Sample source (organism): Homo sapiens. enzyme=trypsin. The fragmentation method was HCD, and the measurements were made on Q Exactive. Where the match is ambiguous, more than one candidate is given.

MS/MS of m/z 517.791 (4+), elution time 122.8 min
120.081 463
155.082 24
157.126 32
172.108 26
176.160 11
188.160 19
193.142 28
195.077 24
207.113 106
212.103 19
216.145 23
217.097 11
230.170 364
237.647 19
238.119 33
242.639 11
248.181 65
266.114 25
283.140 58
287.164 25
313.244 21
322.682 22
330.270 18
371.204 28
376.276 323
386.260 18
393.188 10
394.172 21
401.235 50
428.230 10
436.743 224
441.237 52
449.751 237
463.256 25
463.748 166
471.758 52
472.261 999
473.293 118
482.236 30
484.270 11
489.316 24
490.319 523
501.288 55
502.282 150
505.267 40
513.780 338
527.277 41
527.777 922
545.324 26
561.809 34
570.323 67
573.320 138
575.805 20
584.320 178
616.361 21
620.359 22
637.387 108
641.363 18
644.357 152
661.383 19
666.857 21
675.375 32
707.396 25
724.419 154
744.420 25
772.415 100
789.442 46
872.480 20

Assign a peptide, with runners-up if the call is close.
(tmt)-GNTAAQM(ox)AQILSFNK(tmt)
How sure: 90%

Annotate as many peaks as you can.
376.28: y1+
490.32: y2+
637.39: y3+
724.42: y4+
401.24: b2+
502.28: b3+
573.32: b4+
644.36: b5+
772.42: b6+
473.29: y2-NH3+
620.36: y3-NH3+
707.40: y4-NH3+
484.27: b3-H2O+
545.32: a4+
616.36: a5+
744.42: a6+
120.08: imm F
230.17: tag ion

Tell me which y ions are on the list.
y1, y2, y3 and y4.

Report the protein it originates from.
Serpin B6 (SERPINB6, P35237), residues 47 to 61.

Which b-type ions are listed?
b2, b3, b4, b5 and b6.